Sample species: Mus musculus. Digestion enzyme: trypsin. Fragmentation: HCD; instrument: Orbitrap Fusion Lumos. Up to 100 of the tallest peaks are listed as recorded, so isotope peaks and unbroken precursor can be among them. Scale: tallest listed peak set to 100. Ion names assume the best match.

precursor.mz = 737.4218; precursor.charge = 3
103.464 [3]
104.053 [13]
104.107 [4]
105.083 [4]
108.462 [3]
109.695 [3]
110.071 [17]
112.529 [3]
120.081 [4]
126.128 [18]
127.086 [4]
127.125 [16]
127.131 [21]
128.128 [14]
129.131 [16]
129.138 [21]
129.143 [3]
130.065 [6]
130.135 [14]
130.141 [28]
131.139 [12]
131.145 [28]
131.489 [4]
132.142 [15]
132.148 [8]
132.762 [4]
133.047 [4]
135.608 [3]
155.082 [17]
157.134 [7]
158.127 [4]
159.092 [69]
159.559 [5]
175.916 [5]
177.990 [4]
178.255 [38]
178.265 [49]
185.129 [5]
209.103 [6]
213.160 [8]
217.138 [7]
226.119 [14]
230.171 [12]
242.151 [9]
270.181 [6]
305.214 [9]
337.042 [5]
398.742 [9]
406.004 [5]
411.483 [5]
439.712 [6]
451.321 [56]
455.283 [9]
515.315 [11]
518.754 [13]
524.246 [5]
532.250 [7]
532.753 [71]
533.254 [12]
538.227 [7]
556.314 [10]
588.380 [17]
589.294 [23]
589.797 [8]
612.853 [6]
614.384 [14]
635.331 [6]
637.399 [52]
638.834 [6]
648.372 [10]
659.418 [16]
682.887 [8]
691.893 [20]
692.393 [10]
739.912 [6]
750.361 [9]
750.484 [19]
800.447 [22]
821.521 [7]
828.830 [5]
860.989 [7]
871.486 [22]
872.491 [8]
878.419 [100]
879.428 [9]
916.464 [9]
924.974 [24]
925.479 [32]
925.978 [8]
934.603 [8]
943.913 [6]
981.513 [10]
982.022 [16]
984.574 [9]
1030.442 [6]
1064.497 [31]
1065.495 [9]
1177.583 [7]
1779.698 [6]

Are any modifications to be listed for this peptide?
Yes. To be listed: a TMTpro tag on the N-terminus and a TMTpro tag on K13.

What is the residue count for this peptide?
13 residues long.

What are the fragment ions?
mz,ion
451.321,y1
637.399,y2
750.484,y3
821.521,y4
934.603,y5
635.331,b3
750.361,b4
878.419,b5
1064.497,b6
1177.583,b7
159.092,imm. W
305.214,intact tag
126.128,tag reporter
127.125,tag reporter
127.131,tag reporter
128.128,tag reporter
129.131,tag reporter
129.138,tag reporter
129.143,tag reporter
130.135,tag reporter
130.141,tag reporter
131.139,tag reporter
131.145,tag reporter
132.142,tag reporter
132.148,tag reporter
879.428,b5 M+1
1065.495,b6 M+1

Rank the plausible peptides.
(tmtpro)-SQDDQWLVLALWK(tmtpro) (very strong)

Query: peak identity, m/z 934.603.
The ion at m/z 934.603 is y5, corresponding to the last 5 residues (LALWK), charge 1+.

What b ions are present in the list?
b3, b4, b5, b6 and b7.

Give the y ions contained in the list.
y1, y2, y3, y4 and y5.

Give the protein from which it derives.
Globin d2 (Hbq1a, Q8BYM1), residues 4 to 16 (other genes whose proteins hold it: 1).